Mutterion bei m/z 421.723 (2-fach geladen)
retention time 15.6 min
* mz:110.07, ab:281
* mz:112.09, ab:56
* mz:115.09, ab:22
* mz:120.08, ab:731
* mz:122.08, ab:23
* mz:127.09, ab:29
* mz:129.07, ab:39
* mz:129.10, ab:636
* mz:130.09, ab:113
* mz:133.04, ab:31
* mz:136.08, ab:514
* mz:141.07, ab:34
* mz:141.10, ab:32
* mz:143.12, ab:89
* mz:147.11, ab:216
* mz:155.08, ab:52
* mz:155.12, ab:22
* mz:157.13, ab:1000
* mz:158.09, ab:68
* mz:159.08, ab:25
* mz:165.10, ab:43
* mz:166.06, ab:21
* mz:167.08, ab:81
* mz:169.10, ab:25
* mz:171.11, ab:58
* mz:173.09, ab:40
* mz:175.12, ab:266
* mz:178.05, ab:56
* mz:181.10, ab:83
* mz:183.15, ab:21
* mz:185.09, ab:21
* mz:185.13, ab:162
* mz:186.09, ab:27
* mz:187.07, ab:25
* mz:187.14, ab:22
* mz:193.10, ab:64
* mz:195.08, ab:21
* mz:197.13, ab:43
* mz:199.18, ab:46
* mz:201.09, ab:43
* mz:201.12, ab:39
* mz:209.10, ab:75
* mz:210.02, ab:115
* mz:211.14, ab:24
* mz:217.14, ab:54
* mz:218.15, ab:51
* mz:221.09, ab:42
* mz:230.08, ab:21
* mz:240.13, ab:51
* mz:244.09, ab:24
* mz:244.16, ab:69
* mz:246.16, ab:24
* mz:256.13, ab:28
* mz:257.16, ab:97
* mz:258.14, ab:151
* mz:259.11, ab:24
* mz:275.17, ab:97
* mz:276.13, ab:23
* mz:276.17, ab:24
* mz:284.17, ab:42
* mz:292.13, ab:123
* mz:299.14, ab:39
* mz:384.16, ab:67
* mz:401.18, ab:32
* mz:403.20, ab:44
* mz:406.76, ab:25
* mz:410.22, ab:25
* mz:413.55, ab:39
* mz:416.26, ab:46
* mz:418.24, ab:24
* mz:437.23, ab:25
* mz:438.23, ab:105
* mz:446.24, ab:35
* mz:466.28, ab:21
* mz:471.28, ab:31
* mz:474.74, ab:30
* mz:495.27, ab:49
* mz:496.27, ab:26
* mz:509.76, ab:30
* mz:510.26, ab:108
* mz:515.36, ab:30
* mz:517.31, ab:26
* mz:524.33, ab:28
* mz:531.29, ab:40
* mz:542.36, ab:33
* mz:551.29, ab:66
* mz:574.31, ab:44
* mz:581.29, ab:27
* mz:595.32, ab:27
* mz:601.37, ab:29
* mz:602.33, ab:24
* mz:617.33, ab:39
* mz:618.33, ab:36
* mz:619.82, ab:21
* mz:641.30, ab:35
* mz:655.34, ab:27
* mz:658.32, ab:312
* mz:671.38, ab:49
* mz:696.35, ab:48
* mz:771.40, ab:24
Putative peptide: AIGYYQK, probability 98%
Formula: C40H59N9O11 | Theoretical neutral mass: 841.4334 Da | Measured neutral mass: 841.431 Da | Residues the ladder does not order: G3-Y4
Peak labels: 147.11 (y1), 275.17 (y2), 438.23 (y3), 658.32 (y5), 771.40 (y6), 185.13 (b2), 129.10 (y1-H2O), 130.09 (y1-NH3), 257.16 (y2-H2O), 258.14 (y2-NH3), 641.30 (y5-NH3), 157.13 (a2), 384.16 (internal GYY), 136.08 (imm Y)

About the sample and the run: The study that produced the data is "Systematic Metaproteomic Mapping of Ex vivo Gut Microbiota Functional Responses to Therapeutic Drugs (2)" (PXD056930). Conditions of this sample: organism: human gut metagenome; material: feces (ex vivo cultured gut microbiota). Digest: trypsin. For these measurements the instrument was Orbitrap Exploris 480 and fragmentation was done by HCD.